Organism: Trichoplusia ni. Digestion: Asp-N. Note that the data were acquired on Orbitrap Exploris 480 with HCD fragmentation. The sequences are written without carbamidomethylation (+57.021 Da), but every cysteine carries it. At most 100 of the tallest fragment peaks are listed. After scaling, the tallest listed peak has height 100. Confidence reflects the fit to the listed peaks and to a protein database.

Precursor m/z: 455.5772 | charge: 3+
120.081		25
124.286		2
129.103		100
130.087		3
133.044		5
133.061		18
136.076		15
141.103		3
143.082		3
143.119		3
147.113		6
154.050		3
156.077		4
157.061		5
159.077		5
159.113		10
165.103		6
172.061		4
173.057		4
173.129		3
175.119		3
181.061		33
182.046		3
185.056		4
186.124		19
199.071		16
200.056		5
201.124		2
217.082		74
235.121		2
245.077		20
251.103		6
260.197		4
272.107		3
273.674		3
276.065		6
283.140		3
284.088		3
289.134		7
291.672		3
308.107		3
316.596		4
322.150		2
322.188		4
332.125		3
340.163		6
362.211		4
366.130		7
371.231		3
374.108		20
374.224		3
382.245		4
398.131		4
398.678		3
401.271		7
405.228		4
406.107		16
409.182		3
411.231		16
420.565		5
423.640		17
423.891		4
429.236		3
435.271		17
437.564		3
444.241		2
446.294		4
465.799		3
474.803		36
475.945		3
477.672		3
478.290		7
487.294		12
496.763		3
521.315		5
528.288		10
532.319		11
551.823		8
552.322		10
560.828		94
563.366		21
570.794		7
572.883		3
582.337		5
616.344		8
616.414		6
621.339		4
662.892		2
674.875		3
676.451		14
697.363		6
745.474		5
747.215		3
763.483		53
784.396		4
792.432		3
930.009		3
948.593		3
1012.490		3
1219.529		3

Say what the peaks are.
imm F	120.081
internal GD	173.057
internal SL-CO	173.129
internal GK	186.124
internal SL	201.124
a2	217.082
b2	245.077
y4-NH3^2	273.674
b3-H2O	284.088
y2	322.188
y10^3	374.224
y6^2	382.245
y3	435.271
y7^2	446.294
y8-H2O^2	465.799
y8^2	474.803
y9^2	532.319
y10-H2O^2	551.823
y10-H2O^2 13C	552.322
y10^2	560.828
y4	563.366
y11-H2O^2	616.344
y5	676.451
y6-H2O	745.474
y6	763.483
y8	948.593

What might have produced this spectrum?
1. DEGDGKSLKLRF [0.99]